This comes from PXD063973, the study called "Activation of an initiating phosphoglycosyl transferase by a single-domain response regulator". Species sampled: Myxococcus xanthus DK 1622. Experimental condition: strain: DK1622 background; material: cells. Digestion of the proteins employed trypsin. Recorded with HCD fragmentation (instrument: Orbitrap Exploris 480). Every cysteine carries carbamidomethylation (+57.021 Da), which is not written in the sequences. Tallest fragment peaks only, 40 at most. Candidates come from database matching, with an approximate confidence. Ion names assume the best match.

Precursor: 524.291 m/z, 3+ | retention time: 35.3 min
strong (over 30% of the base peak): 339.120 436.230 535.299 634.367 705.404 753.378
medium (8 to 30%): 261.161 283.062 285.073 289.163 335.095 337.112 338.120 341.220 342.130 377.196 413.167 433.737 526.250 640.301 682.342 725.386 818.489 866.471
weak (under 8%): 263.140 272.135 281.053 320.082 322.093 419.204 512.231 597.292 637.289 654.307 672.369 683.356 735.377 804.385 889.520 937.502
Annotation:
mz,ion
289.163,y2 +NR
436.230,y3 +F
535.299,y4 +V
634.367,y5 +V
705.404,y6 +A
818.489,y7 +I
889.520,y8 +A
672.369,y12++
341.220,b3 +VQL
682.342,b6 +PDE
753.378,b7 +A
866.471,b8 +I
937.502,b9 +A
272.135,y2-NH3
419.204,y3-NH3
725.386,a7
342.130,PDE internal
413.167,PDEA internal
526.250,PDEAI internal
597.292,PDEAIA internal
Peptide: VQLPDEAIAVVFNR
Confidence: 0.99
Elemental formula: C71H115N19O21; Theoretical neutral mass: 1569.8515 Da; Share of listed intensity explained: 74%; Bond coverage: 9 of 13; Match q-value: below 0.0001; From protein: histidine kinase (MXAN_5715, Q1D0H0); Location: 269-282; Order not fixed by the main ion series: V1-Q2, P4-E6, N13-R14